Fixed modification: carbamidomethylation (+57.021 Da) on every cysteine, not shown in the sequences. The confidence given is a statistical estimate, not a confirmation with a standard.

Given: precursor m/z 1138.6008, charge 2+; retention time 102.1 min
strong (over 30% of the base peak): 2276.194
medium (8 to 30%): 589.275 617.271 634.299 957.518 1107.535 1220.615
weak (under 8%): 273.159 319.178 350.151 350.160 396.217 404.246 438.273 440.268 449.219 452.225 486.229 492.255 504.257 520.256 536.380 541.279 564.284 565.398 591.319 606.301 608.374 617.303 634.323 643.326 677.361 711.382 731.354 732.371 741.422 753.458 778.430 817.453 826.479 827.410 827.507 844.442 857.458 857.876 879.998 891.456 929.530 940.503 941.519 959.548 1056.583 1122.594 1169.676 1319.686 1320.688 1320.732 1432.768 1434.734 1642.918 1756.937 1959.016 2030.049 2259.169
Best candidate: VFAMANPLIVISEDVLCSAVK (confidence 0.99)
Modified residues: only the fixed ones
Precursor mass error: -3.8 ppm
Share of listed intensity explained: 78%
Bond coverage: 14 of 20
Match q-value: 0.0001
Stretches of unproven order: V1-F2, S12-E13, D14-V15, S18-K21
Ion assignments: 350.151 (int FAM) | 404.246 (y4) | 449.219 (b4) | 520.256 (b5) | 536.380 (int PLIVI) | 564.284 (y5) | 606.301 (a6) | 617.271 (b6-NH3) | 634.299 (b6) | 677.361 (y6) | 731.354 (b7) | 827.410 (b8-NH3) | 844.442 (b8) | 891.456 (y8) | 929.530 (a9) | 940.503 (b9-NH3) | 957.518 (b9) | 1056.583 (b10) | 1107.535 (y10) | 1169.676 (b11) | 1220.615 (y11) | 1319.686 (y12) | 1320.688 (y12 M+1) | 1432.768 (y13) | 1642.918 (y15) | 1756.937 (y16) | 1959.016 (y18) | 2030.049 (y19) | 2276.194 (precursor)

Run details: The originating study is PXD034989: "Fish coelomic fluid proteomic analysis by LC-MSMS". Protease for the digest: trypsin. The peptides were measured on timsTOF Pro.